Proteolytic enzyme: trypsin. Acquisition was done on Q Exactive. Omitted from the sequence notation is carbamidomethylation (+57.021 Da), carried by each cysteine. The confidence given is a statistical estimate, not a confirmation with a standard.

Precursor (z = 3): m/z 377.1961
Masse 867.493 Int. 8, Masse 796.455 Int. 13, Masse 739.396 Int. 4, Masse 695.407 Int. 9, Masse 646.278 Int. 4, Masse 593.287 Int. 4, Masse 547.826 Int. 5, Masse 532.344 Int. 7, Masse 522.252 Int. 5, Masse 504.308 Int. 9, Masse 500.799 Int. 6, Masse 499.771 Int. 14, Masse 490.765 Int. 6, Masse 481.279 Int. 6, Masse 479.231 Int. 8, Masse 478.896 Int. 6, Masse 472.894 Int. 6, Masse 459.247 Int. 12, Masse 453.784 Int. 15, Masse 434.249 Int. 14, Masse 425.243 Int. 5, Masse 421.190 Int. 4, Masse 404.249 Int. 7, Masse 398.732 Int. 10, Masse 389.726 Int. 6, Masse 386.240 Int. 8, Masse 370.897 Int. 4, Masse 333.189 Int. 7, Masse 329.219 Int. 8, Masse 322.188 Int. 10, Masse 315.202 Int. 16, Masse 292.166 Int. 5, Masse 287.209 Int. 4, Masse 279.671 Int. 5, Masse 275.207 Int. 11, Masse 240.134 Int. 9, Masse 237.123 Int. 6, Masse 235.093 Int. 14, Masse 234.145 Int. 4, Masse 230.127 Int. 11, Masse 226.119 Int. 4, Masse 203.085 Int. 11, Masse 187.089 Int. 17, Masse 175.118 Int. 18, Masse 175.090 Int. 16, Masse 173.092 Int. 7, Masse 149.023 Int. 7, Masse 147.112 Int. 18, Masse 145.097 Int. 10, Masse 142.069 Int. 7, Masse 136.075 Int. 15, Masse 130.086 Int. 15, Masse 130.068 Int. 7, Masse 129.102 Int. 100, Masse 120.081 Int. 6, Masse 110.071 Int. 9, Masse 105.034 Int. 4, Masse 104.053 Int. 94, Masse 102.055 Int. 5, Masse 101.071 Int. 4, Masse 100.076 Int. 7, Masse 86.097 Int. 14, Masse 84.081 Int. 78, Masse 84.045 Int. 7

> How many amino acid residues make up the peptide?
Residues: 9.

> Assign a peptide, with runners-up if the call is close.
MMATYKEKK
Chance of being right: 99%

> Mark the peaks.
| m/z | ion |
|---|---|
| 84.045 | imm E-H2O |
| 84.081 | imm K-NH3 |
| 102.055 | imm E |
| 104.053 | imm M |
| 129.102 | y1-H2O |
| 130.086 | y1-NH3 |
| 136.075 | imm Y |
| 147.112 | y1 |
| 235.093 | a2 |
| 275.207 | y2 |
| 386.240 | y3-H2O |
| 389.726 | y6-H2O++ |
| 398.732 | y6++ |
| 404.249 | y3 |
| 425.243 | y7-H2O++ |
| 434.249 | y7++ |
| 490.765 | y8-H2O++ |
| 499.771 | y8++ |
| 522.252 | int(TYKE) |
| 532.344 | y4 |
| 695.407 | y5 |
| 796.455 | y6 |
| 867.493 | y7 |